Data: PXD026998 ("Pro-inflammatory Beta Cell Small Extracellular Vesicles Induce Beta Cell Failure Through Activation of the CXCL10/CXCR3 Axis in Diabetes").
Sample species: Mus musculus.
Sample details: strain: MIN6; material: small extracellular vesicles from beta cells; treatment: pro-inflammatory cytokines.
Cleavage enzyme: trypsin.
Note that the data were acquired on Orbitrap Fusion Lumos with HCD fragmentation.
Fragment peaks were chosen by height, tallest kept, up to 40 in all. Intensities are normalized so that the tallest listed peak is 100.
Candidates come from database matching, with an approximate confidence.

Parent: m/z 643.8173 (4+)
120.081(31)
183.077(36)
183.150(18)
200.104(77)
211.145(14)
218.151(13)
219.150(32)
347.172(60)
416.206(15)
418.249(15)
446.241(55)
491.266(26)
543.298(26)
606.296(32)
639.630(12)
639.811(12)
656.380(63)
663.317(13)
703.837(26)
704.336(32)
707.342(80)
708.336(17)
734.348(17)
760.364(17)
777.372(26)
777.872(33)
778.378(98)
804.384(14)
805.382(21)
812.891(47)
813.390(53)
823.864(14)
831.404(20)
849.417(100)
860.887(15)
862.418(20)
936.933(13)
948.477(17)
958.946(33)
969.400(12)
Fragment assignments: 218.151 y2, 491.266 y4, 606.296 y5, 707.342 y6, 778.378 y7, 849.417 y8, 948.477 y9, 958.946 y18++, 200.104 b2, 347.172 b3, 446.241 b4, 543.298 b5, 656.380 b6, 760.364 y7-H2O, 831.404 y8-H2O, 416.206 y8-H2O++, 183.077 b2-NH3, 418.249 a4, 183.150 internal PL-CO, 211.145 internal PL, 120.081 immonium F
Sequence: AQFVPLPVSVSVEFAVAATDC[+57.0215]IAK plus an iron(III) ion in place of three protons (+52.911 Da), site not determined
ID confidence: probable
Other possibilities: none found